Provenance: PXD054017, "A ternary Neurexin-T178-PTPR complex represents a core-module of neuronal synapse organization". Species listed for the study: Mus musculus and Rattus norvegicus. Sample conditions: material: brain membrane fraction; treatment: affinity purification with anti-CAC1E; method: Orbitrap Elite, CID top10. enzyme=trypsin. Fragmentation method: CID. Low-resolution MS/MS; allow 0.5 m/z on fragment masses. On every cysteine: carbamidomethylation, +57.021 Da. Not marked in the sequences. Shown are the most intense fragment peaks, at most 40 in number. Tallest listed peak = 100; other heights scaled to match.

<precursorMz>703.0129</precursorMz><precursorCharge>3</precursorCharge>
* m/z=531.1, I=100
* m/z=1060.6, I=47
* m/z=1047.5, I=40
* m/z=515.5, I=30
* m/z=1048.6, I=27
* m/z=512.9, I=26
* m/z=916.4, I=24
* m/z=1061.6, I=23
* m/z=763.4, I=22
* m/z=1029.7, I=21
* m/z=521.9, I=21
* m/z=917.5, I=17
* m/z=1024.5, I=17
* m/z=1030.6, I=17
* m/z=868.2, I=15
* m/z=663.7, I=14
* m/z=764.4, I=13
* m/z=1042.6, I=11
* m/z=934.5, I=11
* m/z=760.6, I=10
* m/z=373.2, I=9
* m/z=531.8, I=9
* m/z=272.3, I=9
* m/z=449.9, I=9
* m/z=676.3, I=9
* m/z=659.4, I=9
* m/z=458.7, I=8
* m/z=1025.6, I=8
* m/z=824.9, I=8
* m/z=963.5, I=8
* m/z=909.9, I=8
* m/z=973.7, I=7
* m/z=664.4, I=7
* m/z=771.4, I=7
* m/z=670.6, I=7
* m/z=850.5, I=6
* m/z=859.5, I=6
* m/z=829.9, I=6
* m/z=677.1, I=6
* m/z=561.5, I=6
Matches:
* QGTGSLSESSIPSISDTSTPR, probable
Molecular formula: C85H143N25O37 | Monoisotopic mass: 2106.0077 Da | Explained intensity: 71% | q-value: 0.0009 | Neutral mass: 2106.017 Da
Fragment ions: {"272.3": "y2", "373.2": "y3", "561.5": "y5", "676.3": "y6", "763.4": "y7", "963.5": "y9", "1060.6": "y10", "531.1": "y10(2+)", "760.6": "b8", "934.5": "b10", "1047.5": "b11", "868.2": "b18(2+)", "659.4": "y6-17", "1042.6": "y10-18", "521.9": "y10-18(2+)", "829.9": "y16-18(2+)", "916.4": "b10-18", "515.5": "b11-18(2+)", "764.4": "y7 M+1", "917.5": "b10-18 M+1", "1048.6": "b11 M+1", "1061.6": "y10 M+1"}